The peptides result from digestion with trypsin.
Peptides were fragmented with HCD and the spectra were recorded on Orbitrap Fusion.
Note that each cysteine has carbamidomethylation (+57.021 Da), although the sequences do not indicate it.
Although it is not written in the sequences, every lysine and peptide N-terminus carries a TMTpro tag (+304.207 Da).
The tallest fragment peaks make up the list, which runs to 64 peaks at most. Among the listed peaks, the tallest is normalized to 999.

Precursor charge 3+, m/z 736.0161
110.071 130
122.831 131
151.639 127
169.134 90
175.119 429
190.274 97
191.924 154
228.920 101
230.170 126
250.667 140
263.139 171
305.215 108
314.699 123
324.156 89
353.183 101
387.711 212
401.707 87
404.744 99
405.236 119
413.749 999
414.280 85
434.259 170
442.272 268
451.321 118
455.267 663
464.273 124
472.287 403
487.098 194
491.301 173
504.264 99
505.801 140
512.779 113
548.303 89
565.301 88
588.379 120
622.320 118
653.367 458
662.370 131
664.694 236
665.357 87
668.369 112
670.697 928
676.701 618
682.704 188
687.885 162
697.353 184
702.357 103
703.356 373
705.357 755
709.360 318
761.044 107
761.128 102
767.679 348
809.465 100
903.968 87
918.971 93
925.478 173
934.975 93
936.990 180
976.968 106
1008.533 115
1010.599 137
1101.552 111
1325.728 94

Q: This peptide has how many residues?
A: 16 residues long.

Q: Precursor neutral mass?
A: The expression (m/z − 1.00728) × 3 evaluates to 2205.026 Da.

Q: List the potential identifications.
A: EMGT[Phospho]PLADT[Phospho]PTRPVTR [near certain]

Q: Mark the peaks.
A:
  413.749 y7++
  705.357 b4-H3PO4
  455.267 y4-NH3
  653.367 y12-H3PO4++
  175.119 y1
  472.287 y4
  703.356 parent-H3PO4+++
  434.259 b1
  314.699 y5++
  405.236 y7-NH3++
  622.320 b3
  512.779 y9-H3PO4++
  1101.552 b8-H3PO4
  305.215 intact tag
  702.357 y12++
  809.465 y7-NH3
  404.744 y7-H2O++
  548.303 y10-H3PO4++
  565.301 b2

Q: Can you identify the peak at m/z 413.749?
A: The signal at m/z 413.749 corresponds to y7++, namely the last 7 residues (PTRPVTR), charge 2+.

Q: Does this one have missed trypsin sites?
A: None.

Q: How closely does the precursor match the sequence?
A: m/z (calc) = 736.0148; error = +1.7 ppm.